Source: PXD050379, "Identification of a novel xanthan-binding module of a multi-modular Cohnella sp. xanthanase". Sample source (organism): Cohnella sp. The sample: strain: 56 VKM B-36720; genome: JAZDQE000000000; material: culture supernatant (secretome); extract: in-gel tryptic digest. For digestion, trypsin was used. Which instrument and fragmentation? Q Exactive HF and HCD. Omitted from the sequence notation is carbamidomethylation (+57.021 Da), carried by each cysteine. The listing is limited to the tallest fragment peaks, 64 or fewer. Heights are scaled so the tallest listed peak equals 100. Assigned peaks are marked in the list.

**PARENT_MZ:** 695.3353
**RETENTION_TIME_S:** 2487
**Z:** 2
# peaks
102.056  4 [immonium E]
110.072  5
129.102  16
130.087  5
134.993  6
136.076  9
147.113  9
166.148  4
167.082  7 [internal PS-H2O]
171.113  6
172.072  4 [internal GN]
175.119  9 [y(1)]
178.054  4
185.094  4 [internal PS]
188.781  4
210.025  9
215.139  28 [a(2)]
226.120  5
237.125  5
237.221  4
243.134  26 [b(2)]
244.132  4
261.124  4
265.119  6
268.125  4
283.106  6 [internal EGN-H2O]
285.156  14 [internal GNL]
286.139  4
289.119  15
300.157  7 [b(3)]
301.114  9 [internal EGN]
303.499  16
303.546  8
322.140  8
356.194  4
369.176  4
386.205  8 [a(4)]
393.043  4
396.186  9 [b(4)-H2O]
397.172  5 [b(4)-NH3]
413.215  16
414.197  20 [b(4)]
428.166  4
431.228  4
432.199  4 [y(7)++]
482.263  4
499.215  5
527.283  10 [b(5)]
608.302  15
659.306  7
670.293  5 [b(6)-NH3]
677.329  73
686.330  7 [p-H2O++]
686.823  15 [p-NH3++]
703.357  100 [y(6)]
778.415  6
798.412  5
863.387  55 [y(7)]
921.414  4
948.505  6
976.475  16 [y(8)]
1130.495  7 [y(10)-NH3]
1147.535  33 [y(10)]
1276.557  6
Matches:
* IEGNLCPSCALR (99%)
Mods: only the fixed ones
Chemical formula: C56H96N18O19S2
Monoisotopic mass: 1388.6541 Da
Mass error: +1.4 ppm
Matched intensity: 56%
Cleavages seen: 6 of 11
Protein match: PrkA family serine protein kinase (KB449_06955, A0ABT6TCZ9)
Order taken from the database: I1-E2, P7-L11